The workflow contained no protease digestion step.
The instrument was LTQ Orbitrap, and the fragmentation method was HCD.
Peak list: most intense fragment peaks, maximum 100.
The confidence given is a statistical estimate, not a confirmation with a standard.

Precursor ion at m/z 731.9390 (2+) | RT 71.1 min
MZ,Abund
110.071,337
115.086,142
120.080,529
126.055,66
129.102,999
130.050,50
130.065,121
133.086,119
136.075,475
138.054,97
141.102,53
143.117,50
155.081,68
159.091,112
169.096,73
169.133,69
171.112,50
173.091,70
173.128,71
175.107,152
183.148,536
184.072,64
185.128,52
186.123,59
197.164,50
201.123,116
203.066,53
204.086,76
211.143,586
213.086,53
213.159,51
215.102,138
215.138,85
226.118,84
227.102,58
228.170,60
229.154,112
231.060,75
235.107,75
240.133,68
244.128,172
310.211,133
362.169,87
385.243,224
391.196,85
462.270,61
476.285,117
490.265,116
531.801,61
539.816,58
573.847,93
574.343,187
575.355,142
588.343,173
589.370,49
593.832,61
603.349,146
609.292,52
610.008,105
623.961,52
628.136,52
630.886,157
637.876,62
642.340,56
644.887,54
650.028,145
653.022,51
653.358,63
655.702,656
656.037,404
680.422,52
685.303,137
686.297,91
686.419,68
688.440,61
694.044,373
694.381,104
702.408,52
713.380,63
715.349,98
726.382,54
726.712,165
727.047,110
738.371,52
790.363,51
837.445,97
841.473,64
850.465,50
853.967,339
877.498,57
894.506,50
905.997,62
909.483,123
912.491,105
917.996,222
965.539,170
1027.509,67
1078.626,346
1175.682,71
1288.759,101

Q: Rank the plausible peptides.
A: KDFVLKYALPLVG, probability 99%

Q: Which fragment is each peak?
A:
120.080: immonium F
136.075: immonium Y
175.107: y2
226.118: b2-18
227.102: b2-17
244.128: b2
310.211: int. PLV
362.169: int. DFV
385.243: y4
391.196: b3
462.270: a4
476.285: int. LKYA
490.265: b4
539.816: b9^2
575.355: a5
588.343: b10^2
603.349: b5
644.887: b11^2
894.506: b7
965.539: b8
1078.626: b9
1175.682: b10
1288.759: b11

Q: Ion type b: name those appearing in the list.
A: b2, b3, b4, b5, b7, b8, b9, b10 and b11.